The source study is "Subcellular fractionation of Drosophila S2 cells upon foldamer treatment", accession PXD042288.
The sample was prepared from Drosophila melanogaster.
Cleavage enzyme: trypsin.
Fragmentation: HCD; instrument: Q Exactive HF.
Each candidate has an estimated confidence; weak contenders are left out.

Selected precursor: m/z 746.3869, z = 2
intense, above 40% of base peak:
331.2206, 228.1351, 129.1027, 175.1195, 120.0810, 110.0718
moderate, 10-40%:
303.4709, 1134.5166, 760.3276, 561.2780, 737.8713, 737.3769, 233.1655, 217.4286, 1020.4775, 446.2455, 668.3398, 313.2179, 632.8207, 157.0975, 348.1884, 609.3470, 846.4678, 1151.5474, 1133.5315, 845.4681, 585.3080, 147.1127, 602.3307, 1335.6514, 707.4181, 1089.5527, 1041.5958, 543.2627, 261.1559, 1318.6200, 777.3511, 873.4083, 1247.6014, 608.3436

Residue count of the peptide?
It has 13 residues.

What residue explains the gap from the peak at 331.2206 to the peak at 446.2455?
The residue mass of aspartate (D) is 115.0269, which matches the gap of 115.0249.

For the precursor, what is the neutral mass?
Take the m/z, subtract 1.00728, multiply what remains by 2, and you get 1490.759 Da.

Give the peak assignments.
y1 +R 175.1195 | y2 +R 331.2206 | y3 +D 446.2455 | y4 +D 561.2780 | y6 +TD 777.3511 | y9 +NFI 1151.5474 | y10 2+ +I 632.8207 | y11 2+ +A 668.3398 | b2 +GV 157.0975 | b3 +A 228.1351 | b6 +INF 602.3307 | y4-H2O 543.2627 | y6-NH3 760.3276 | y7-NH3 873.4083 | y8-NH3 1020.4775 | y9-H2O 1133.5315 | y9-NH3 1134.5166 | y10-NH3 1247.6014 | b6-NH3 585.3080 | a2 129.1027 | parent-H2O 2+ 737.3769 | parent-NH3 2+ 737.8713 | imm(F) 120.0810

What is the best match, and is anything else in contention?
GVAINFITDDDRR
Reliability: 90%

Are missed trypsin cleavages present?
The chain stayed uncut after R12, which makes 1.

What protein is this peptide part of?
Eukaryotic initiation factor 4A (eIF4A, Q02748), residues 367 to 379 (not unique: other genes encoding it, 1).

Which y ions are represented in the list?
y1, y2, y3, y4, y6, y9, y10 and y11.